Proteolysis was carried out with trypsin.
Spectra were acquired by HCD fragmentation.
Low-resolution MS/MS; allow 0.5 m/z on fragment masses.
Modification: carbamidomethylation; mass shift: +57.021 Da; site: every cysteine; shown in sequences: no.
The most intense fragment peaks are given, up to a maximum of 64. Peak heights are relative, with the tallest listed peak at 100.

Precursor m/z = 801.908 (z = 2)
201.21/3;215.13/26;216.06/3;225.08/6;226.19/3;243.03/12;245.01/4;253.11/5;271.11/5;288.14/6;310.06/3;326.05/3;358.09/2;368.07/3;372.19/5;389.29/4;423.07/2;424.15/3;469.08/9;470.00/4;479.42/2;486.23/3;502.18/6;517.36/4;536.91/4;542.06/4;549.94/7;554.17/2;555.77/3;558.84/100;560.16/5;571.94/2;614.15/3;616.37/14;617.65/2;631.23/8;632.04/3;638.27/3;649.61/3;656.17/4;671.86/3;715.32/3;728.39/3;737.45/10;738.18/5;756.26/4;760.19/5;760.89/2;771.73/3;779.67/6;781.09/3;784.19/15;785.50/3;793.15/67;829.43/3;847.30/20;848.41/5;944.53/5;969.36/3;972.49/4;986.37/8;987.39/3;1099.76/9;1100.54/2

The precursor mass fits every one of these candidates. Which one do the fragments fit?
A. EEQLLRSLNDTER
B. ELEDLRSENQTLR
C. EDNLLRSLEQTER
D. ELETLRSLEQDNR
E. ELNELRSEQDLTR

The answer is B. Matched fragment ions of the b and y series: 4 for A, 16 for B, 3 for C, 6 for D and 11 for E.

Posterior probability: 99%
Matched peaks:
- 215.13: a2
- 225.08: b2-H2O
- 243.03: b2
- 271.11: y2-NH3
- 288.14: y2
- 389.29: y3
- 424.15: y7²⁺
- 469.08: b4-H2O
- 470.00: b4-H2O 13C
- 502.18: y8²⁺
- 517.36: y4
- 558.84: y9²⁺
- 616.37: y10²⁺
- 631.23: y5
- 632.04: y5 13C
- 737.45: y12²⁺
- 738.18: b6-H2O
- 756.26: b6
- 793.15: p-H2O²⁺
- 847.30: y7
- 848.41: y7 13C
- 972.49: b8
- 986.37: y8-NH3
- 987.39: y8-NH3 13C